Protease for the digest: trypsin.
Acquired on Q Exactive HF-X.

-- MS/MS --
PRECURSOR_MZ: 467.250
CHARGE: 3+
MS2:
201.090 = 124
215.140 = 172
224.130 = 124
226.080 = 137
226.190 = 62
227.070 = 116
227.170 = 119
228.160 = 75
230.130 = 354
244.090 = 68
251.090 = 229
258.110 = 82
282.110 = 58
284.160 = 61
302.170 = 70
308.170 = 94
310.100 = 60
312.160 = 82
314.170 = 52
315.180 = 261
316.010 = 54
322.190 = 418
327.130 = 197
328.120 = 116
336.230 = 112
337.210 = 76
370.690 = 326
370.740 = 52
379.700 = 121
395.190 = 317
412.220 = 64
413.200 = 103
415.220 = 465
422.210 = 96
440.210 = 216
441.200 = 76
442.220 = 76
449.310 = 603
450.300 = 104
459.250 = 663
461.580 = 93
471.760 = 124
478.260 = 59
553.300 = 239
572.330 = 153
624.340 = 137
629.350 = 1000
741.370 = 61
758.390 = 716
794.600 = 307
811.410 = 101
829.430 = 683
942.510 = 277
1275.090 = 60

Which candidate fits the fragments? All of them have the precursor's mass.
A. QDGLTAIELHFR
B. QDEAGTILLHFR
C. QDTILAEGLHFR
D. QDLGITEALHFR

It is C, QDTILAEGLHFR. Ion types: b and y; matched: 5 for A, 5 for B, 13 for C and 5 for D.

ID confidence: 99%
Labelled peaks: 629.35: y5, 758.39: y6, 829.43: y7, 459.25: y3, 415.22: y7++, 322.19: y2, 230.13: y3++, 370.69: y6-H2O++, 942.51: y8, 315.18: y5++, 553.30: b5-H2O, 440.21: b4-H2O, 327.13: b3-H2O, 215.14: TI internal, 572.33: y4, 624.34: b6-H2O, 226.08: b2-H2O, 471.76: y8++, 379.70: y6++, 328.12: b3-NH3, 227.07: b2-NH3, 811.41: y7-H2O, 308.17: GLH internal, 461.58: p-NH3+++, 258.11: AEG internal, 442.22: y3-NH3, 441.20: b4-NH3, 244.09: b2, 741.37: y6-NH3, 314.17: LAE internal